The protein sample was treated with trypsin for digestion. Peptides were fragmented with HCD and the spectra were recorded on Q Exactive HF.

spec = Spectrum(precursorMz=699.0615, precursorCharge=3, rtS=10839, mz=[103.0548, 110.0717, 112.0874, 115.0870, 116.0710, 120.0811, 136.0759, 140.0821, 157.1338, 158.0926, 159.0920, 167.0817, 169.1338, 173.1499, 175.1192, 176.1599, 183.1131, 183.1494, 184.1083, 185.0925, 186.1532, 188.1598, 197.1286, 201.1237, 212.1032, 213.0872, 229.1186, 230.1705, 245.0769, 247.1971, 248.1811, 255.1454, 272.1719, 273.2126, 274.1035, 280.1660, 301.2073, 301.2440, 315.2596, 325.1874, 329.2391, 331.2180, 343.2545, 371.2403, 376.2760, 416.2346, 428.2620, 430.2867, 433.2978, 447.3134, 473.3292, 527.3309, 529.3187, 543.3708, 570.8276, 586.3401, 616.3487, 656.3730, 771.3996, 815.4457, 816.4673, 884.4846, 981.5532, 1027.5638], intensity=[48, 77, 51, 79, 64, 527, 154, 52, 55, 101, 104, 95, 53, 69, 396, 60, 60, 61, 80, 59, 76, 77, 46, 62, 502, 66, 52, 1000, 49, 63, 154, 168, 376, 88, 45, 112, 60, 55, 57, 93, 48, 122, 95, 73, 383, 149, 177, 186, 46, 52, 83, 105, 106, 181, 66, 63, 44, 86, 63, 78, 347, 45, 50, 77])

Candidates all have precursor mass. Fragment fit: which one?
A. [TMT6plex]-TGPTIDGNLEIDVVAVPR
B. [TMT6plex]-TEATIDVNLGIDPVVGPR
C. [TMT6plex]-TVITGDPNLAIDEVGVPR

Best fit: C

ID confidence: 0.99
Ions assigned: [(175.1192, "y1"), (272.1719, "y2"), (371.2403, "y3"), (428.2620, "y4"), (527.3309, "y5"), (656.3730, "y6"), (771.3996, "y7"), (884.4846, "y8"), (331.2180, "b1"), (430.2867, "b2"), (543.3708, "b3"), (816.4673, "b6"), (1027.5638, "b8"), (158.0926, "y1-NH3"), (255.1454, "y2-NH3"), (274.1035, "internal-TGD"), (325.1874, "internal-PNL"), (112.0874, "immonium R-NH3"), (230.1705, "tag ion")]